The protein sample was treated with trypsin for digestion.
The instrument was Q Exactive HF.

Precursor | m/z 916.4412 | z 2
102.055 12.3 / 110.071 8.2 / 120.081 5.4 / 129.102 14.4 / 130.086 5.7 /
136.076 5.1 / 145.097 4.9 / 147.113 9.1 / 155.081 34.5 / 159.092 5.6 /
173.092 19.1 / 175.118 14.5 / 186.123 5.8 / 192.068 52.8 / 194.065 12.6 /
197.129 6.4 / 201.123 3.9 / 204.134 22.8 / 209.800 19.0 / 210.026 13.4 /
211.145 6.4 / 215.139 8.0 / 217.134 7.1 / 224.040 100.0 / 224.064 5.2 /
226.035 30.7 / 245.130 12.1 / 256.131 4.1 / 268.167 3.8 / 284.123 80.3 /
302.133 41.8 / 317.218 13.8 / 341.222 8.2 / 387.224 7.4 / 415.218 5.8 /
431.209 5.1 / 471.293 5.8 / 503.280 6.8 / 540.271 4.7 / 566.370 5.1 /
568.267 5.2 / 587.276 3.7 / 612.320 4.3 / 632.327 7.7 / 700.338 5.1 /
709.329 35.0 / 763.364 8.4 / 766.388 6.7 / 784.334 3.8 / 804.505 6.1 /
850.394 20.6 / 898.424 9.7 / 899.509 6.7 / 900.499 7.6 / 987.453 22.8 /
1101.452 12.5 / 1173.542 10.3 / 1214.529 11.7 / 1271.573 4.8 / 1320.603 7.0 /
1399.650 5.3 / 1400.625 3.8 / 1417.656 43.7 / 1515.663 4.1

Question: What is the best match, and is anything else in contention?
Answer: ATEIPFWHSMEGELGK
Confidence in the match: firm

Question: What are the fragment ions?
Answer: 147.113 y1, 204.134 y2, 317.218 y3, 503.280 y5, 632.327 y6, 763.364 y7, 850.394 y8, 987.453 y9, 1173.542 y10, 587.276 y10++, 1320.603 y11, 1417.656 y12, 709.329 y12++, 173.092 b2, 302.133 b3, 415.218 b4, 1515.663 b13, 129.102 y1-H2O, 130.086 y1-NH3, 186.123 y2-H2O, 1399.650 y12-H2O, 1400.625 y12-NH3, 155.081 b2-H2O, 284.123 b3-H2O, 145.097 a2, 387.224 a4, 211.145 internal IP, 217.134 internal PF-CO, 245.130 internal PF, 431.209 internal PFW, 568.267 internal PFWH, 102.055 imm. E, 110.071 imm. H, 120.081 imm. F, 159.092 imm. W

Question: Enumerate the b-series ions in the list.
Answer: b2, b3, b4 and b13.

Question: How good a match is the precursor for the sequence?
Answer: The deviation from the calculated m/z of 916.4378 is +3.7 ppm.